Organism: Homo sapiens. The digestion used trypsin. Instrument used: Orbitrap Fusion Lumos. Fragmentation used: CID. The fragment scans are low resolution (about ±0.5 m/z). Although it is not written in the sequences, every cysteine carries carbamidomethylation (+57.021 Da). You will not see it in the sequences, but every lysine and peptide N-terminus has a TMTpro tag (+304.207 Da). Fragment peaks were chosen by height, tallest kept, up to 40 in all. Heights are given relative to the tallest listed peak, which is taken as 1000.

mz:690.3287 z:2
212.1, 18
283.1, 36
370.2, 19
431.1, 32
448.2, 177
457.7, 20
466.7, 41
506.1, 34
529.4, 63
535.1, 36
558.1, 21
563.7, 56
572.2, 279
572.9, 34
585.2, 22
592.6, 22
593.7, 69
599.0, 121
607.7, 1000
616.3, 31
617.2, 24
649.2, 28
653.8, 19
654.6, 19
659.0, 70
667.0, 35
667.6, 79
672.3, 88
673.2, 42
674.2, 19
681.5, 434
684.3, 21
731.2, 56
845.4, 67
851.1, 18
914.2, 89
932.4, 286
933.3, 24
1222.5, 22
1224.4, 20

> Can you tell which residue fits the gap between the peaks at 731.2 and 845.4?
The match is asparagine (N): gap 114.2, residue mass 114.0.

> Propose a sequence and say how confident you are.
SHSDNSPNAF
Chance of being right: 99%

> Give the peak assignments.
y4 448.2
y5 535.1
y6 649.2
b2 529.4
b3 616.3
b4 731.2
b5 845.4
b6 932.4
b6++ 466.7
b8++ 572.2
b9++ 607.7
y4-NH3 431.1
b6-H2O 914.2
b9-H2O++ 599.0
precursor-H2O++ 681.5
b6 13C 933.3

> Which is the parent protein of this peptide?
Sorbin and SH3 domain-containing protein 2 (SORBS2, O94875), residues 152 to 161.